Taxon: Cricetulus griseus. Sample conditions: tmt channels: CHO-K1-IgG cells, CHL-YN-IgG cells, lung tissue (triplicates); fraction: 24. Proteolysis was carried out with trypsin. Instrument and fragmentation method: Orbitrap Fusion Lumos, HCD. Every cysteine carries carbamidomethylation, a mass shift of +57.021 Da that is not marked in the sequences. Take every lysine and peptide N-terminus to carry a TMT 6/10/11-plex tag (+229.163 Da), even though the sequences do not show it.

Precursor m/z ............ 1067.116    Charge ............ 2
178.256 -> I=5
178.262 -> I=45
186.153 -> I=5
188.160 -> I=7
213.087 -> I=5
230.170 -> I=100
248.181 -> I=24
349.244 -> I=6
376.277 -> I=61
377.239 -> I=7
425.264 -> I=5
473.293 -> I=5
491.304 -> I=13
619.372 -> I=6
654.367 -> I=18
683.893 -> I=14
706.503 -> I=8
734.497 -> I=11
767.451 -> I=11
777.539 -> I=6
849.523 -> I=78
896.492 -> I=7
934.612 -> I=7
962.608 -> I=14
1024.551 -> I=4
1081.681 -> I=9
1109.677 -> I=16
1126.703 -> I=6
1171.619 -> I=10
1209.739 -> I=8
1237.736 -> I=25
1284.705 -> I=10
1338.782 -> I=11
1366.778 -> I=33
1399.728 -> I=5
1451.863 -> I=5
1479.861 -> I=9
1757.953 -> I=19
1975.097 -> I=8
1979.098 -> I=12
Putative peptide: FKDIFQEIYDK, probability 99%
Modified residues: only the fixed ones | Intensity explained: 81% | Bonds covered: 10 of 10 | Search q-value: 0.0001 | Protein: Isocitrate dehydrogenase [NADP] (Idh1, G3HU51) | Location: 223-233 | Species: Cricetulus griseus
Marked peaks:
mz,ion
230.17,whole tag
349.24,a1
376.28,y1
377.24,b1
473.29,y2-H2O
491.30,y2
619.37,b6^2
654.37,y3
683.89,b7^2
706.50,a2
734.50,b2
767.45,y4
849.52,b3
896.49,y5
934.61,a4
962.61,b4
1024.55,y6
1081.68,a5
1109.68,b5
1171.62,y7
1209.74,a6
1237.74,b6
1284.71,y8
1338.78,a7
1366.78,b7
1399.73,y9
1451.86,a8
1479.86,b8
1757.95,b10